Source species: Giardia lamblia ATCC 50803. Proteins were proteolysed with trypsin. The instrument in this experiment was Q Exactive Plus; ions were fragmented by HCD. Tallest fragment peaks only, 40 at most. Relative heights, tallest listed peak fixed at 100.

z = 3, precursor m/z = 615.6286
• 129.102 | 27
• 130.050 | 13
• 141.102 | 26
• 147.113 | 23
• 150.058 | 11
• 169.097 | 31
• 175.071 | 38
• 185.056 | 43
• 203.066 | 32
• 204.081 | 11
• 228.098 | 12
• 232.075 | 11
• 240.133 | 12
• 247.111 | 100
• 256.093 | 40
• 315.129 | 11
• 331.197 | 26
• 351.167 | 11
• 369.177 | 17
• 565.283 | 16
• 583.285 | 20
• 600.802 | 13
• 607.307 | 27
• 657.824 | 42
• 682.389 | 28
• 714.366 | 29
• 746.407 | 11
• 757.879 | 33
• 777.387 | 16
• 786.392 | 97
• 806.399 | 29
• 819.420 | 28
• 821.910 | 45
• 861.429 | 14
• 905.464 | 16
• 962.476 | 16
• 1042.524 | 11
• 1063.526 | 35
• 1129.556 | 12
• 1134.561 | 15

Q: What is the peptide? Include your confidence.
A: DSAGSINASHVSTEEGRK
Estimated confidence: firm

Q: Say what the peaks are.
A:
y15^2: 786.39
y16^2: 821.91
b2-H2O: 185.06
y12^2: 657.82
b3-H2O: 256.09
a2: 175.07
y14^2: 757.88
b2: 203.07
y7: 806.40
y13^2: 714.37
y1-H2O: 129.10
y1: 147.11
y8: 905.46
y10^2: 565.28
y15-H2O^2: 777.39
y11^2: 600.80
y10: 1129.56
y9: 1042.52

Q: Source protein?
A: Rab1a (GL50803_009558, E2RTZ2, Giardia intestinalis), residues 128 to 145.

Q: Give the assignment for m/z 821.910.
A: The signal at m/z 821.910 is annotated y16^2: the last 16 residues (AGSINASHVSTEEGRK), charge 2+.

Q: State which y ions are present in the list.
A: y1, y7, y8, y9, y10, y11, y12, y13, y14, y15 and y16.

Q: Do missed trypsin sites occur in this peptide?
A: Cleavage was missed after R17, for a total of 1.